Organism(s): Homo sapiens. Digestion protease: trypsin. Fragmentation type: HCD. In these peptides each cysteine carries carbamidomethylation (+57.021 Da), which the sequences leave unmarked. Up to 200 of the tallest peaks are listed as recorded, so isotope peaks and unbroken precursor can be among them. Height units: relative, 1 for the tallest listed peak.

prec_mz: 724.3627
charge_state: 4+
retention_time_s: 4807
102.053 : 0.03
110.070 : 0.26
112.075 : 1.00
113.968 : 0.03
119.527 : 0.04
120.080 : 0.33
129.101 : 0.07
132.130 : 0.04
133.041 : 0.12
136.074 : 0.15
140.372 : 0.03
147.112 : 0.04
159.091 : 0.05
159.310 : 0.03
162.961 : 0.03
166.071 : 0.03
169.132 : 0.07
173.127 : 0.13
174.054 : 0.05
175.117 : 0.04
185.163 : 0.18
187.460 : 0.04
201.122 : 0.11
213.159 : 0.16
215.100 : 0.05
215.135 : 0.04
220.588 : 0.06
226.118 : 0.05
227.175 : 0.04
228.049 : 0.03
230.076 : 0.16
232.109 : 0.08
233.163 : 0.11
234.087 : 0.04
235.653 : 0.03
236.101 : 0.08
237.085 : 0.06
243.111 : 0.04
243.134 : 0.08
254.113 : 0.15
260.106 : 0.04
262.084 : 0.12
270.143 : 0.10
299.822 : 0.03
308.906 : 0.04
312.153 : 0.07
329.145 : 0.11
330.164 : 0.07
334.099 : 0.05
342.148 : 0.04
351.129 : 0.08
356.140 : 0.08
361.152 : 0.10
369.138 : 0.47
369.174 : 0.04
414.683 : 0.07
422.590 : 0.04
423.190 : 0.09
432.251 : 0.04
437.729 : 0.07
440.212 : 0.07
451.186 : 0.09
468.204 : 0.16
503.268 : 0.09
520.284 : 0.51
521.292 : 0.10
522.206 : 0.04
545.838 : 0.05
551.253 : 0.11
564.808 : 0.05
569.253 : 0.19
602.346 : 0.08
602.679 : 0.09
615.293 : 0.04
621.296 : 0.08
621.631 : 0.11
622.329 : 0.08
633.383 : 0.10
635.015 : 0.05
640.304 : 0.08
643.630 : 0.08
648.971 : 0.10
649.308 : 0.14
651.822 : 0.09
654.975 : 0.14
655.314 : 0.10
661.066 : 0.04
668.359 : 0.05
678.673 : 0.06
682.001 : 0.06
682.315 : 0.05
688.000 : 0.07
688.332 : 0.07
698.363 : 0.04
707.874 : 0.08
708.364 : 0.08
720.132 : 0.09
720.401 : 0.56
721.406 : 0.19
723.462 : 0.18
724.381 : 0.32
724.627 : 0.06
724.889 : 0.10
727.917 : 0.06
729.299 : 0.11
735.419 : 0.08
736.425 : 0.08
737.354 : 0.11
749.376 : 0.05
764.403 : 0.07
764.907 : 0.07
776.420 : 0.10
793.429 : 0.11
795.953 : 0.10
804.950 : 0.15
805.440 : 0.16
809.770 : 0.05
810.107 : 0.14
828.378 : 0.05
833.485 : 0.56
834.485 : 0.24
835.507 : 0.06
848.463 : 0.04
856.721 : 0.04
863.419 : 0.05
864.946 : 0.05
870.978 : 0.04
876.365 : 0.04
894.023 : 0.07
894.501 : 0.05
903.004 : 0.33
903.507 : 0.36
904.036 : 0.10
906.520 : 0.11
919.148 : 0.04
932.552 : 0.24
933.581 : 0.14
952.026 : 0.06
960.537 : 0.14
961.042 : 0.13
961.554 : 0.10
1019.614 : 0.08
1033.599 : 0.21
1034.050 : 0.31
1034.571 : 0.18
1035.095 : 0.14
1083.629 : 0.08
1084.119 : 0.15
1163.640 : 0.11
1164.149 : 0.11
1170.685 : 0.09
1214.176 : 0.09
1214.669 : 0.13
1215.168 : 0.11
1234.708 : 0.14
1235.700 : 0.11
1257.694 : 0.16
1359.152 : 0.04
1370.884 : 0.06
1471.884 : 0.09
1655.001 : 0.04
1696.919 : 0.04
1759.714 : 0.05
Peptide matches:
#1 [Acetyl]-PNDVTCVFDPVHTISHTVISLPTFR, 0.99
Modified residues: acetylation on the N-terminus
Chemical formula: C130H200N34O39S
Precursor error: -7.4 ppm
Intensity explained: 56%
Bonds covered: 19 of 24
From protein: Fibulin-1 (FBLN1, P23142)
Organism: Homo sapiens
Stretches of unproven order: P10-V11, H12-I14, P22-F24
Ion assignments: 110.070 -> imm H | 112.075 -> a1 | 120.080 -> imm F | 133.041 -> imm C(cam) | 173.127 -> internal VT-CO | 175.117 -> y1 | 185.163 -> internal VI-CO | 201.122 -> internal VT | 213.159 -> internal VI | 215.100 -> internal DV | 226.118 -> a2 | 230.076 -> internal ND | 232.109 -> internal CV-CO | 236.101 -> b2-H2O | 237.085 -> b2-NH3 | 254.113 -> b2 | 260.106 -> internal CV | 262.084 -> internal TC | 312.153 -> internal DPV | 329.145 -> internal NDV | 351.129 -> b3-H2O | 361.152 -> internal VTC | 369.138 -> b3 | 440.212 -> a4 | 451.186 -> b4-NH3 | 468.204 -> b4 | 503.268 -> y4-NH3 | 520.284 -> y4 | 551.253 -> b5-H2O | 569.253 -> b5 | 602.346 -> y16+++ | 602.679 -> y16+++ 13C | 621.296 -> b16+++ | 621.631 -> b16+++ 13C | 633.383 -> y5 | 654.975 -> b17+++ | 655.314 -> b17+++ 13C | 688.000 -> b18+++ | 688.332 -> b18+++ 13C | 720.401 -> y6 | 721.406 -> y6 13C | 727.917 -> y13-NH3++ | 729.299 -> b6 | 795.953 -> y14-H2O++ | 804.950 -> y14++ | 833.485 -> y7 | 834.485 -> y7 13C | 894.501 -> y16-NH3++ | 903.004 -> y16++ | 903.507 -> y16++ 13C | 919.148 -> y24+++ | 932.552 -> y8 | 960.537 -> y17++ | 961.042 -> y17++ 13C | 1033.599 -> y9 | 1034.050 -> y18++ | 1170.685 -> y10 | 1257.694 -> y11